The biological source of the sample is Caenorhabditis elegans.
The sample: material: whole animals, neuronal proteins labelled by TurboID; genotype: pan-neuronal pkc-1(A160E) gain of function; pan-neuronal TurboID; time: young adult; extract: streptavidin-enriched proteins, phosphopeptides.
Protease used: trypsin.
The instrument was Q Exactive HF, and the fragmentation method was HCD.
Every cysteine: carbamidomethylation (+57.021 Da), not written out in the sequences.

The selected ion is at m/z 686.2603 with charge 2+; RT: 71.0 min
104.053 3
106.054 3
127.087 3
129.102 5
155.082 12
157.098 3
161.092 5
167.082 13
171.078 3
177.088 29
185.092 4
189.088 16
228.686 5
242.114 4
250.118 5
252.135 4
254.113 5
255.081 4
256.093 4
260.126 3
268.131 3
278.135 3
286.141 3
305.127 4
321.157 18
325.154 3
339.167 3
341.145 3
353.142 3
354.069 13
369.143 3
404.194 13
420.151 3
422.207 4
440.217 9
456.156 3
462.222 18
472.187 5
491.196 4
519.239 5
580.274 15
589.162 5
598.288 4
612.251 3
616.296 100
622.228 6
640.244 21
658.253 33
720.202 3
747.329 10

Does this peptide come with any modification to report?
Yes, this peptide carries phosphorylation on S3.

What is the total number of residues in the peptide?
Peptide length = 14 residues.

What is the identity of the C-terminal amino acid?
Alanine, written A.

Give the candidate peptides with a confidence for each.
ADS[+79.9663]PSSMPGPSTSA
ID confidence: probable
Close rivals: -

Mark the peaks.
m/z 104.053: immonium M
m/z 127.087: int PG-28
m/z 155.082: int PG
m/z 157.098: int PS-28
m/z 161.092: int ST-28
m/z 167.082: int PS-18
m/z 171.078: int ST-18
m/z 177.088: y2
m/z 185.092: int PS
m/z 189.088: int ST
m/z 242.114: int GPS
m/z 252.135: int PGP
m/z 256.093: b3-98
m/z 260.126: y3-18
m/z 268.131: int PST-18
m/z 278.135: y3
m/z 286.141: int PST
m/z 339.167: int PGPS
m/z 353.142: b4-98
m/z 354.069: b3
m/z 440.217: int PGPST
m/z 462.222: y5
m/z 519.239: y6
m/z 598.288: y7-18
m/z 616.296: y7
m/z 658.253: b7-98
m/z 747.329: y8

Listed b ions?
b3.

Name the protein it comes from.
T-complex protein 11-like protein 1 (CELE_M05D6.2, G5ECL1), residues 508 to 521.

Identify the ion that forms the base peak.
m/z 616.296: y7, the last 7 residues (PGPSTSA), charge 1+.

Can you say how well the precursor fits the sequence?
Calc. m/z 686.2603, error -0.1 ppm.